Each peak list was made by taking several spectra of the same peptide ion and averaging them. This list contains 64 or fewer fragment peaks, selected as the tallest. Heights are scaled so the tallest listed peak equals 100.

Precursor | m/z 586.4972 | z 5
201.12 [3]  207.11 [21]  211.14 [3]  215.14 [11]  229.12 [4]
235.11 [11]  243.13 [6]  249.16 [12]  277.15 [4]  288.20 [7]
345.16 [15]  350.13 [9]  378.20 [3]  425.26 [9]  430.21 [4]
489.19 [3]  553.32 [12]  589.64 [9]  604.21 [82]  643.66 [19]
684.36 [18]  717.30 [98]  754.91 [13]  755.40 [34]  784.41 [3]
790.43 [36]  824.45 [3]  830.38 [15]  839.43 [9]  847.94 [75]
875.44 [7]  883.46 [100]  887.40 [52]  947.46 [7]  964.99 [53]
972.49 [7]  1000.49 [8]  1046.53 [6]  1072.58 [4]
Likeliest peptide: C[Carbamidomethyl]RGDDLLGIYADAIREQVQAMQHLR - 99%
Modifications: carbamidomethylation on C1
Chemical formula: C123H202N40O39S2
Species: Escherichia coli
Residues the ladder does not order: C1-D4, Y10-A11, I14-V18, L24-R25
Matched peaks:
201.12 [3][DL-CO internal]  207.11 [21][YA-CO internal]  211.14 [3][?]  215.14 [11][?]  229.12 [4][DL internal]
235.11 [11][YA internal]  243.13 [6][?]  249.16 [12][IY-CO internal]  277.15 [4][IY internal]  288.20 [7][y2]
345.16 [15][?]  350.13 [9][YAD internal]  378.20 [3][y6 2+]  425.26 [9][y3]  430.21 [4][VQAM internal]
489.19 [3][b4]  553.32 [12][y4]  589.64 [9][?]  604.21 [82][b5]  643.66 [19][y16 3+]
684.36 [18][y5]  717.30 [98][b6]  754.91 [13][y12 2+]  755.40 [34][y6]  784.41 [3][?]
790.43 [36][y13 2+]  824.45 [3][?]  830.38 [15][b7]  839.43 [9][y14-NH3 2+]  847.94 [75][y14 2+]
875.44 [7][?]  883.46 [100][y7]  887.40 [52][b8]  947.46 [7][?]  964.99 [53][y16 2+]
972.49 [7][a9]  1000.49 [8][b9]  1046.53 [6][?]  1072.58 [4][?]

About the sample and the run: Source organism: Escherichia coli. For these spectra the fragmentation method was HCD.